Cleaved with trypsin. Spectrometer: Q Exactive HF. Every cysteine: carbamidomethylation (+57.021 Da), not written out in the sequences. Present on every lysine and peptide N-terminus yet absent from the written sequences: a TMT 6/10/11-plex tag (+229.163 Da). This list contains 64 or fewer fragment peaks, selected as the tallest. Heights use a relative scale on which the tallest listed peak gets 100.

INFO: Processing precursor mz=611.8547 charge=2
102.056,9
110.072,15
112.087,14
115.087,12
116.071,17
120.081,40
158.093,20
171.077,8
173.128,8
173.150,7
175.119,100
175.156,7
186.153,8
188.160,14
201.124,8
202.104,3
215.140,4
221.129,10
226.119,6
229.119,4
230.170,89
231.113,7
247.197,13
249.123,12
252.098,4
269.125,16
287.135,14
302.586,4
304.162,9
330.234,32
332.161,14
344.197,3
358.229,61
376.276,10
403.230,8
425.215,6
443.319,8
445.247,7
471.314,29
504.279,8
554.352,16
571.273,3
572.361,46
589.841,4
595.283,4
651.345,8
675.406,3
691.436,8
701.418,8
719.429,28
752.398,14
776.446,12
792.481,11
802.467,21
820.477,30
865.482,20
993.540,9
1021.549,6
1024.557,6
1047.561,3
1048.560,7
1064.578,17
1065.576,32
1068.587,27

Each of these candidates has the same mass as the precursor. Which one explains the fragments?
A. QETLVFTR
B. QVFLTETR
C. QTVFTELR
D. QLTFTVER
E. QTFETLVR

D = QLTFTVER. Tally of matched b and y ions: 3 for A, 3 for B, 3 for C, 12 for D and 3 for E.

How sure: secure
Fragment ions:
- 102.056: imm. E
- 112.087: imm. R-NH3
- 120.081: imm. F
- 158.093: y1-NH3
- 173.128: int(TV-CO)
- 175.119: y1
- 201.124: int(TV)
- 215.140: int(LT)
- 221.129: int(TF-CO)
- 229.119: int(VE)
- 230.170: tag ion
- 231.113: int(TF-H2O)
- 249.123: int(TF)
- 287.135: y2-NH3
- 304.162: y2
- 330.234: a1
- 358.229: b1
- 403.230: y3
- 443.319: a2
- 471.314: b2
- 504.279: y4
- 554.352: b3-H2O
- 572.361: b3
- 651.345: y5
- 691.436: a4
- 701.418: b4-H2O
- 719.429: b4
- 752.398: y6
- 792.481: a5
- 802.467: b5-H2O
- 820.477: b5
- 865.482: y7